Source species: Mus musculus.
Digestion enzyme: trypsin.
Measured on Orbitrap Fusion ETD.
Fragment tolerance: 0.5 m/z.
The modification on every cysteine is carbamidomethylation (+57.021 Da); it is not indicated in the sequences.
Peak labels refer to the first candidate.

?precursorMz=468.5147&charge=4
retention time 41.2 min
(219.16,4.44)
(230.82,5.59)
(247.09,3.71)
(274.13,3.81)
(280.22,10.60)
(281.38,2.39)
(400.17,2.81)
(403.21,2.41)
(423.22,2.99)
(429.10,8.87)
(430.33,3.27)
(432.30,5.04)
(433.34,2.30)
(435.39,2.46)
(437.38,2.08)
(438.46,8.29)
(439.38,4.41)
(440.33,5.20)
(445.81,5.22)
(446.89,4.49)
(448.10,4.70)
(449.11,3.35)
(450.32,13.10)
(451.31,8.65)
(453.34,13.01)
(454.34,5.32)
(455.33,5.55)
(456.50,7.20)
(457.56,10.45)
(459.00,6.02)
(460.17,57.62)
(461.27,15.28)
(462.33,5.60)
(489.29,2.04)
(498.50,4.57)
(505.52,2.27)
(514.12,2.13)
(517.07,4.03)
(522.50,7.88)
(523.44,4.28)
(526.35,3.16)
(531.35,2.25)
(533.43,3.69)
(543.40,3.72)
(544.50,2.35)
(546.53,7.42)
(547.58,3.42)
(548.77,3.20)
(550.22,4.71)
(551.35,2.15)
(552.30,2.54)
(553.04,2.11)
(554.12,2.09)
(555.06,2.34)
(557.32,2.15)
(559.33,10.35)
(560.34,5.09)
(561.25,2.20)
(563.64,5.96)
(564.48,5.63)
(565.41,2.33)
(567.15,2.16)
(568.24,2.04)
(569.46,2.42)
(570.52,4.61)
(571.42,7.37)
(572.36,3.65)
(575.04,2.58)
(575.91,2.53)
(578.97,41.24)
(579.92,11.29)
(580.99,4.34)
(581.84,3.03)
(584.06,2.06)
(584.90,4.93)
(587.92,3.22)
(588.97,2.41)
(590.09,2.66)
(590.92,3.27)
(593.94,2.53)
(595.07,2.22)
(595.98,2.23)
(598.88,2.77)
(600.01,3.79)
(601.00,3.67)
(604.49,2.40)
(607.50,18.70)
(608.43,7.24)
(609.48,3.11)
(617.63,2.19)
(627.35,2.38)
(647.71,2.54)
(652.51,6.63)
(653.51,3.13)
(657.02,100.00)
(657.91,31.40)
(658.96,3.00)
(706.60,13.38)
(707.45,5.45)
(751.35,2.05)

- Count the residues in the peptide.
  Residues: 16.

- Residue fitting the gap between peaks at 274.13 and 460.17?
  Gap: 186.04 | Match: tryptophan (W) | Residue mass: 186.08

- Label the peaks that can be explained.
  - 274.13: y2
- 460.17: y3
- 559.33: y4
- 280.22: y4++
- 557.32: b5
- 607.50: b11++
- 657.02: b12++
- 438.46: b12+++
- 706.60: b13++
- 461.27: y3 isotope
- 560.34: y4 isotope

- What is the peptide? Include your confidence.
  1) VKDLTVQKADDVVWVR (prob. 99%)

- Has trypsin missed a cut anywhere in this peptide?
  The chain stayed uncut after K2 and K8, which makes 2.

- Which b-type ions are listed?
  b5, b11, b12 and b13.

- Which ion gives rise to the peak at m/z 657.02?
  Ion b12++ is the peak at m/z 657.02: the first 12 residues (VKDLTVQKADDV), charge 2+.

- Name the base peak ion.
  The m/z 657.02 peak is b12++, meaning the first 12 residues (VKDLTVQKADDV), charge 2+.